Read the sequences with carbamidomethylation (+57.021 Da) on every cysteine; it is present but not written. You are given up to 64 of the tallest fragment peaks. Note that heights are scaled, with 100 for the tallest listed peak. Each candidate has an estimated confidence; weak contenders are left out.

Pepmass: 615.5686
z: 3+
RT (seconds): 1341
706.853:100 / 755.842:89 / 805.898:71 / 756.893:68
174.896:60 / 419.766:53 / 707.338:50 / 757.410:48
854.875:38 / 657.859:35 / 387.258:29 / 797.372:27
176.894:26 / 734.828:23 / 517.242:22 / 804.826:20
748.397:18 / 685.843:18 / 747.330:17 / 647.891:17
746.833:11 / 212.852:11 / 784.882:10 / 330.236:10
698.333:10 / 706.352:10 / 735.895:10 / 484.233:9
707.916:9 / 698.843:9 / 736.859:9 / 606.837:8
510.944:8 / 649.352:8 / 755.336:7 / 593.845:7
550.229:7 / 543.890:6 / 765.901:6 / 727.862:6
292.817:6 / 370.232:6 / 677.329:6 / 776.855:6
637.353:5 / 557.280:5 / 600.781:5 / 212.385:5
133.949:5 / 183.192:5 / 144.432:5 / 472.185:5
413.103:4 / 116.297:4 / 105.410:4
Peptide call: S[+79.9663]S[+79.9663]DELDAWTDFRSR - 0.55
Peak labels: 484.233 -> y7 2+ | 698.333 -> y11 2+ | 755.842 -> y12 2+ | 746.833 -> y12-H2O 2+ | 747.330 -> y12-NH3 2+

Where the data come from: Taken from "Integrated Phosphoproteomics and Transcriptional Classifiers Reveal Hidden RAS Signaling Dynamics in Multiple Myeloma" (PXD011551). Sample origin: Homo sapiens. The enzyme used for digestion was trypsin. The mass spectrometer used was Q Exactive Plus, with HCD as the fragmentation method.